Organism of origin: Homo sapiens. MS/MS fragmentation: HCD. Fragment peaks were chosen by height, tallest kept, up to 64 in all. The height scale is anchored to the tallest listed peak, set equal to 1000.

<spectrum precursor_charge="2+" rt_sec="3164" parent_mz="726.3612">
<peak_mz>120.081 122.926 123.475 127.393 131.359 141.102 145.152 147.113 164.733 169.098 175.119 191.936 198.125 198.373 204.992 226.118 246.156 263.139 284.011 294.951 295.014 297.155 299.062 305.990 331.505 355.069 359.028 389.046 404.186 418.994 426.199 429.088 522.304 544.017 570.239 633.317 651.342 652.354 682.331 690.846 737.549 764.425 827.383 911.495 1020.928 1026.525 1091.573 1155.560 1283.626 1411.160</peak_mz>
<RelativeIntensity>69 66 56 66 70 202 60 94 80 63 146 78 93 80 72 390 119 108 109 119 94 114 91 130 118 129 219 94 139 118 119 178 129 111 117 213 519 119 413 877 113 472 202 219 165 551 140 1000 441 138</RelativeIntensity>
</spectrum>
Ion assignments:
175.12 → y1 +R
246.16 → y2 +A
522.30 → y4 +YI
651.34 → y5 +Q[+0.9840]
764.43 → y6 +I
911.50 → y7 +F
1026.53 → y8 +D
1155.56 → y9 +E
1283.63 → y10 +Q
690.85 → y11++ +P
169.10 → b2 +AP
297.16 → b3 +Q
426.20 → b4 +E
633.32 → y10-H2O++
682.33 → y11-NH3++
141.10 → a2
198.13 → internal PQ-CO
226.12 → internal PQ
120.08 → immonium F
Shortlist:
1. APQEDFIQ[+0.9840]YIAR, probability 0.99
Molecular formula: C66H98N16O21 | Precursor error: -1.0 ppm | Matched intensity: 64% | From protein: Voltage-dependent calcium channel beta subunit-associated regulatory protein (CBARP, Q8N350) | Protein positions: 351-362 | Precursor neutral mass: 1450.708 Da